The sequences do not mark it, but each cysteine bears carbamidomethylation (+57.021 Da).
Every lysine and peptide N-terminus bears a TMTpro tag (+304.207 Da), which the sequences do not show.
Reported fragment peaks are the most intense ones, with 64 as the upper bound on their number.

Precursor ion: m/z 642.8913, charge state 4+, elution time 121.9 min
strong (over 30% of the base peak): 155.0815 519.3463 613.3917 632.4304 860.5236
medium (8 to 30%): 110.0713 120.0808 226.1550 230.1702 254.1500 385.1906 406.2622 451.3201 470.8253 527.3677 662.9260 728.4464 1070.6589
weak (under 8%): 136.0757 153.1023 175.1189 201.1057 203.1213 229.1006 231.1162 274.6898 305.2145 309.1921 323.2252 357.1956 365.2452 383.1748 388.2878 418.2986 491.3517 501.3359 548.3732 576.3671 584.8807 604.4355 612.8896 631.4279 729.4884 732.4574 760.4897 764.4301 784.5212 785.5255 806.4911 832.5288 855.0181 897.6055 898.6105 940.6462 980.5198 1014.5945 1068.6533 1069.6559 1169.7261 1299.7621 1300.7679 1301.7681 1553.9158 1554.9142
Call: TLLPMPGVMVGDIGKK
How sure: firm, 99%
Alternatives: -
Formula: C98[13C]21H205N21[15N]6O29S2; Calculated mass: 2567.5365 Da; Explained intensity: 71%; Backbone bonds with an ion: 14 of 15; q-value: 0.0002; Species: Homo sapiens; Observed mass: 2567.536 Da; Residues whose order the peaks leave open: G14-K15
Fragment assignments: {"b3": 632.4304, "b2": 519.3463, "b5": 860.5236, "internal PG": 155.0815, "y6++": 613.3917, "internal PGV": 254.1500, "y7++": 662.9260, "y1": 451.3201, "y3++": 470.8253, "b1": 406.2622, "y8++": 728.4464, "y4++": 527.3677, "internal MPGV": 385.1906, "intact tag": 305.2145, "a3": 604.4355, "y5++": 584.8807, "internal VM-CO": 203.1213, "b7": 1014.5945, "a5": 832.5288, "y5-NH3++": 576.3671, "internal PMPG": 383.1748, "b4": 729.4884, "internal PM": 229.1006, "internal PM-CO": 201.1057, "y11++": 855.0181, "b2-H2O": 501.3359, "a2": 491.3517, "internal VM": 231.1162, "y10++": 806.4911, "y3": 940.6462}

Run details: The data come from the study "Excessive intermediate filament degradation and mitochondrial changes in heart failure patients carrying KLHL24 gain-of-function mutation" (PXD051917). Organism of origin: Homo sapiens. The proteins were cleaved with trypsin. The instrument in this experiment was Orbitrap Exploris 480; ions were fragmented by HCD.